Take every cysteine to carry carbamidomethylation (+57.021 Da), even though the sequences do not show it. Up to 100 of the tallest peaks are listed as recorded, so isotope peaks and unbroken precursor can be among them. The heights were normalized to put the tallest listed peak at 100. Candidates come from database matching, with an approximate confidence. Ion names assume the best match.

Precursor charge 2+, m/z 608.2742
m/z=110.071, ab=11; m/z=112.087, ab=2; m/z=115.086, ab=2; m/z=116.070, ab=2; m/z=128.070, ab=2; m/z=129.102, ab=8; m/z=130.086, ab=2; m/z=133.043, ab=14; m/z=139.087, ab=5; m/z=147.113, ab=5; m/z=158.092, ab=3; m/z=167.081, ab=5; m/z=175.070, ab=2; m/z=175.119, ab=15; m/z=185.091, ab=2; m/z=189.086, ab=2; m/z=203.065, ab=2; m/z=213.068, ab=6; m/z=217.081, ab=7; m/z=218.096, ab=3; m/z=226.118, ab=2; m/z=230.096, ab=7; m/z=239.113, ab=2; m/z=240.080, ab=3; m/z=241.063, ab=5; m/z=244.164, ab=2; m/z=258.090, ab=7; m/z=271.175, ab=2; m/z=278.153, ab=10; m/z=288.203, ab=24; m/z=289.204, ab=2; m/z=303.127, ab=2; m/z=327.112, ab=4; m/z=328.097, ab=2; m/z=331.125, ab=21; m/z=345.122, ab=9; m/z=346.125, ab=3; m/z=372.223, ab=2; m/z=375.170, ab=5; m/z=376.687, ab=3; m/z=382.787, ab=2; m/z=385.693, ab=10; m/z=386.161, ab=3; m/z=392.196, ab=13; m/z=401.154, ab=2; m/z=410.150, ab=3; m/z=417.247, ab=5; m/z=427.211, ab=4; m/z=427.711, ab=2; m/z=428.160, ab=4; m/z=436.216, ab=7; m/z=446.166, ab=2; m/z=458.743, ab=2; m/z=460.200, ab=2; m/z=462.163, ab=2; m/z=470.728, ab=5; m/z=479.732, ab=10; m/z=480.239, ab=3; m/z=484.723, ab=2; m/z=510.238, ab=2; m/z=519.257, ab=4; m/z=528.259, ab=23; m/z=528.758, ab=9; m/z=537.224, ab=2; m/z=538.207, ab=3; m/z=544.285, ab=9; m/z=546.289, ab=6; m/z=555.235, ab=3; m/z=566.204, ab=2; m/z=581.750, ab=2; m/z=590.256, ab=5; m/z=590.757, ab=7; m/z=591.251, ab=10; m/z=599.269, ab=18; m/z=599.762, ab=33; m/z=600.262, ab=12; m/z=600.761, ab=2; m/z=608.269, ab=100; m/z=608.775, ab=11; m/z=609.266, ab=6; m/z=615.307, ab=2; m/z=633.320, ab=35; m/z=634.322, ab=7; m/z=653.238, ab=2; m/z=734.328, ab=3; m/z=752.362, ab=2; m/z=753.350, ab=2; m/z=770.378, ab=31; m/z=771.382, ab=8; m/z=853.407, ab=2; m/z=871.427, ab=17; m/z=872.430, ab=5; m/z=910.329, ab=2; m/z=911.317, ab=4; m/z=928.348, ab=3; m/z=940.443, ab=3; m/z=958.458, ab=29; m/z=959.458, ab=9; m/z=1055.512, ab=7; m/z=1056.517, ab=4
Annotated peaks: y(1) +R 175.12, y(2) +L 288.20, y(3) +E 417.25, y(4) +E 546.29, y(5) +S 633.32, y(6) +H 770.38, y(6)²⁺ 385.69, y(7) +T 871.43, y(7)²⁺ 436.22, y(8) +S 958.46, y(8)²⁺ 479.73, y(9) +P 1055.51, y(9)²⁺ 528.26, b(2) +CP 258.09, b(3) +S 345.12, b(4) +T 446.17, b(8) 928.35, y(1)-NH3 158.09, y(2)-NH3 271.18, y(5)-H2O 615.31, y(6)-H2O 752.36, y(6)-NH3 753.35, y(6)-H2O²⁺ 376.69, y(7)-H2O 853.41, y(7)-H2O²⁺ 427.21, y(8)-H2O 940.44, y(8)-H2O²⁺ 470.73, y(9)-H2O²⁺ 519.26, b(2)-H2O 240.08, b(3)-H2O 327.11, b(4)-H2O 428.16, b(8)-H2O 910.33, a(1) 133.04, a(2) 230.10, parent-H2O²⁺ 599.27, parent-NH3²⁺ 599.76, PS-H2O internal 167.08, PS internal 185.09, ST internal 189.09, SE internal 217.08, TH internal 239.11, SEE internal 346.13, imm. H 110.07, imm. R-NH3 112.09, y(2)+i 289.20, y(7)-H2O²⁺+i 427.71, y(9)²⁺+i 528.76, parent-NH3²⁺+i 600.26, parent-NH3²⁺+2i 600.76, y(5)+i 634.32, y(6)+i 771.38, y(7)+i 872.43, y(8)+i 959.46, y(9)+i 1056.52
Candidates:
* CPSTHSEELR	firm, 99%
Modifications: only the fixed ones; Backbone bonds with an ion: 9 of 9; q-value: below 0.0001; Protein match: Glutamate--cysteine ligase regulatory subunit (Gclm, O09172); Protein positions: 35-44; Organism: Mus musculus; Order taken from the database: none

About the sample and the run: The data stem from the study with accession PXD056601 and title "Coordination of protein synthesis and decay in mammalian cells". This sample is of Mus musculus origin. The digestion used trypsin. Spectra were recorded on Orbitrap Exploris 480 using HCD fragmentation.